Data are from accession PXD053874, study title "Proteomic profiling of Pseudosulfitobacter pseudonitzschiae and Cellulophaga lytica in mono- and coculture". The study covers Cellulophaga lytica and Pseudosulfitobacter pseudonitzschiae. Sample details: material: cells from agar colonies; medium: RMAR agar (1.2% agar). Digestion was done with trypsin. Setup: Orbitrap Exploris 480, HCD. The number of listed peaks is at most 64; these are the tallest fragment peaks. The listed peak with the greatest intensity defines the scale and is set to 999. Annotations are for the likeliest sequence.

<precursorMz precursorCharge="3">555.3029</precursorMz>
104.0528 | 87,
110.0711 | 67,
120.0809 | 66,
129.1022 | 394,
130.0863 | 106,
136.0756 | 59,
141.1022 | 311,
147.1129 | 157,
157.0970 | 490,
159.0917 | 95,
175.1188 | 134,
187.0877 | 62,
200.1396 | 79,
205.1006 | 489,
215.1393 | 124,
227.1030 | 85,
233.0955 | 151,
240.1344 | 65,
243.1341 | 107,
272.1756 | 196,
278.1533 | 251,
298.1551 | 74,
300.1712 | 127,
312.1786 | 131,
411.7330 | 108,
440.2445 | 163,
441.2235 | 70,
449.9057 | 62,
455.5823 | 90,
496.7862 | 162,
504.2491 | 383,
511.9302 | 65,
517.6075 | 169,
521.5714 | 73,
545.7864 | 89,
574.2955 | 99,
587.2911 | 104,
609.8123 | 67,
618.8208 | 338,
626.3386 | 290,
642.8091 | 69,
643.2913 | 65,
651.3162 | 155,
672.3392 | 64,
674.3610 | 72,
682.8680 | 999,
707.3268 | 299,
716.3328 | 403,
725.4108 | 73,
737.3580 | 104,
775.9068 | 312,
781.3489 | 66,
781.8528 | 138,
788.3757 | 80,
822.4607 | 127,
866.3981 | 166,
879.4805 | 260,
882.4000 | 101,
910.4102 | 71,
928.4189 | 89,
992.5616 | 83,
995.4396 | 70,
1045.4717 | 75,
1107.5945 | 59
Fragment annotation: 175.12 (y1 +R), 312.18 (y2 +H), 441.22 (y3 +E), 626.34 (y5 +GK), 725.41 (y6 +V), 822.46 (y7 +P), 411.73 (y7 2+), 879.48 (y8 +G), 440.24 (y8 2+), 992.56 (y9 +I), 496.79 (y9 2+), 1107.59 (y10 +D), 618.82 (y11 2+ +E), 682.87 (y12 2+ +K), 455.58 (y12 3+), 775.91 (y13 2+ +W), 517.61 (y13 3+), 300.17 (b2 +IW), 672.34 (b5 +KED), 545.79 (y10-NH3 2+), 609.81 (y11-H2O 2+), 674.36 (y12-NH3 2+), 272.18 (a2), 110.07 (H immonium), 159.09 (W immonium)
Top candidate: IWKEDIGPVGKEHR [confident]
Modified residues: none; Theoretical neutral mass: 1662.8842 Da; Precursor mass error: +1.6 ppm; Matched intensity: 42%; Cleavages seen: 12 of 13; Protein match: Chromosome segregation protein (Celly_2408, F0RHF9); Observed mass: 1662.887 Da; Order not shown by the fragments: G10-K11